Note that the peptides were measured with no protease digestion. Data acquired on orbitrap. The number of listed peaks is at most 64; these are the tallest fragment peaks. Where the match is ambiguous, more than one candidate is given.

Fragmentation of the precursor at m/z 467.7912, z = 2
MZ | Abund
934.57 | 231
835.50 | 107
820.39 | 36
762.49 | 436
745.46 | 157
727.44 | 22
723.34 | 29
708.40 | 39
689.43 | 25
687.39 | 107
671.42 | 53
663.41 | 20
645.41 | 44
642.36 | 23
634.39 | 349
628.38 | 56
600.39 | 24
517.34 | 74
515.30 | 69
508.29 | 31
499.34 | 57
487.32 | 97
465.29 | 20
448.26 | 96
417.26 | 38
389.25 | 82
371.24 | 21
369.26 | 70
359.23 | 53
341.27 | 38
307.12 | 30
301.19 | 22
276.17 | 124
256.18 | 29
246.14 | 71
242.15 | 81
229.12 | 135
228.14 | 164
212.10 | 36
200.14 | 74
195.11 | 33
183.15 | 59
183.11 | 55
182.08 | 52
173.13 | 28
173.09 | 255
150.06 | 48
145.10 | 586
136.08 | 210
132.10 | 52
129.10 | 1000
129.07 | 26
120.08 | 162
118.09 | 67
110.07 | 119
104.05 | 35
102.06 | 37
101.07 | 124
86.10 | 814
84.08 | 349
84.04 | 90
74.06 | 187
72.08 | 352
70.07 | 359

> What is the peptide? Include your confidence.
TAKFKIQV
Estimated probability: 0.99

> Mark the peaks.
86.10: L/I immonium
145.10: a2
762.49: y6
72.08: V immonium
84.08: K-NH3 immonium
634.39: y5
173.09: b2
74.06: a1
228.14: y2-H2O
120.08: F immonium
745.46: y6-NH3
229.12: y2-NH3
101.07: Q immonium
276.17: int. KF
487.32: y4
448.26: b4
84.04: Q-NH3 immonium
389.25: int. FKI
242.15: int. IQ
200.14: int. AK
246.14: y2
118.09: y1
359.23: y3
671.42: b6-H2O
417.26: y7++
689.43: b6
301.19: b3

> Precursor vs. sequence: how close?
Calculated m/z: 467.7897; error: +3.3 ppm.

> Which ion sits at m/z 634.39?
The peak at m/z 634.39 belongs to y5, i.e. the last 5 residues (FKIQV), charge 1+.

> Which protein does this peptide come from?
Exportin-T (XPOT, O43592), residues 750 to 757.